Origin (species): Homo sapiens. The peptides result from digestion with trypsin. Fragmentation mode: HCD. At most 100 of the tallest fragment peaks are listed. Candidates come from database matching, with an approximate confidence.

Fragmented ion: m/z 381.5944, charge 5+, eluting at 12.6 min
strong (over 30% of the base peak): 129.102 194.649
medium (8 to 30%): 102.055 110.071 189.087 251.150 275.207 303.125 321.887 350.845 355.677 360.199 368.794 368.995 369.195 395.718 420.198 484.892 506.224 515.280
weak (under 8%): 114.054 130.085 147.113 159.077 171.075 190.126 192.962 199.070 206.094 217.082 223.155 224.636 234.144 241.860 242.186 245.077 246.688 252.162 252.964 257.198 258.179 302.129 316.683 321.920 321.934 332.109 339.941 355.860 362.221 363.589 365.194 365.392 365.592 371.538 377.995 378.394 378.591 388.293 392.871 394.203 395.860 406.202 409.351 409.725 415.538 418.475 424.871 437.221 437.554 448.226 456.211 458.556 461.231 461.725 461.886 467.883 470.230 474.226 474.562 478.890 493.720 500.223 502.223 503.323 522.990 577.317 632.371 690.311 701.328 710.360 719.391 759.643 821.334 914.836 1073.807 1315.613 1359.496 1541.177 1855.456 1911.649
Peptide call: HLKSEDEM[+15.9949]KASEDLKK [0.99]
Precursor mass error: -0.0 ppm; Intensity explained: 68%; Bonds covered: 13 of 15; Order not fixed by the main ion series: H1-L2, S4-E5
Fragment ions:
- 194.649: y3²⁺
- 129.102: y1-H2O
- 368.995: prec-CH4SO⁵⁺ 13C
- 275.207: y2
- 368.794: prec-CH4SO⁵⁺
- 506.224: b13³⁺
- 110.071: imm H
- 395.718: y7²⁺
- 369.195: prec-CH4SO⁵⁺ 13C2
- 189.087: internal SE-CO
- 360.199: y6²⁺
- 355.677: b6²⁺
- 102.055: imm E
- 420.198: b7²⁺
- 251.150: b2
- 719.391: y6
- 258.179: y2-NH3
- 147.113: y1
- 217.082: internal SE
- 223.155: a2
- 130.085: y1-NH3
- 424.871: b11³⁺
- 437.554: y11³⁺ 13C
- 632.371: y5
- 503.323: y4
- 493.720: b8²⁺
- 437.221: y11³⁺
- 245.077: internal ED
- 252.162: y4²⁺
- 395.860: b10³⁺
- 332.109: internal SED
- 355.860: y9³⁺
- 710.360: b6
- 199.070: internal SE-H2O
- 388.293: y3
- 377.995: prec-H2O⁵⁺
- 242.186: internal LK
- 467.883: b12³⁺
- 362.221: b3-NH3
- 316.683: y5²⁺
- 257.198: y2-H2O
- 224.636: b4-H2O²⁺
- 190.126: b3²⁺
- 159.077: internal AS
- 577.317: b5-H2O
- 701.328: b12²⁺